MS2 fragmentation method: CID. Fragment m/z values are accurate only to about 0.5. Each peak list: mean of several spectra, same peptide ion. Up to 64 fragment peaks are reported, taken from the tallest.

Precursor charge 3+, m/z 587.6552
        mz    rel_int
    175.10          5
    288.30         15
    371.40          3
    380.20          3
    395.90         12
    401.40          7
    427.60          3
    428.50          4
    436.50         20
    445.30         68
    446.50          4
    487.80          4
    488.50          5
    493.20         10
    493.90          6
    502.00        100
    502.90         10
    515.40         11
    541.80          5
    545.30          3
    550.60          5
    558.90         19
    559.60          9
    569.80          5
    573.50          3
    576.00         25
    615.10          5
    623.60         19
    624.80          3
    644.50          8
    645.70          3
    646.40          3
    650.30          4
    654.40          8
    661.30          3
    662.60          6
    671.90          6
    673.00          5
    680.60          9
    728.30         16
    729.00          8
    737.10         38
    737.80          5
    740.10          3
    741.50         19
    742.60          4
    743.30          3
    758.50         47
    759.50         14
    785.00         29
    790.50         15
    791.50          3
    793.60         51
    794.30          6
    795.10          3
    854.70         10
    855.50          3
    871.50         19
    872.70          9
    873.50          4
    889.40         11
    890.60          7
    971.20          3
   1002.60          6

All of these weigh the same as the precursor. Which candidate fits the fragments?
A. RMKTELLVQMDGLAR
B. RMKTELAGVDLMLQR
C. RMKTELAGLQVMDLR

A, namely RMKTELLVQMDGLAR. A count of matched b and y ions gives 20 for A, 11 for B and 10 for C.

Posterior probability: 99%
Peak annotations: 175.10 is y1, 288.30 is b2, 395.90 is y7^2, 445.30 is y8^2, 502.00 is y9^2, 550.60 is b9^2, 644.50 is y6-18, 646.40 is b5, 662.60 is y6, 737.10 is y13^2, 741.50 is b6-18, 742.60 is b6-18 iso1, 758.50 is b13^2, 785.00 is b14-18^2, 790.50 is y7, 791.50 is y7 iso1, 871.50 is y8-18, 889.40 is y8, 890.60 is y8 iso1, 1002.60 is y9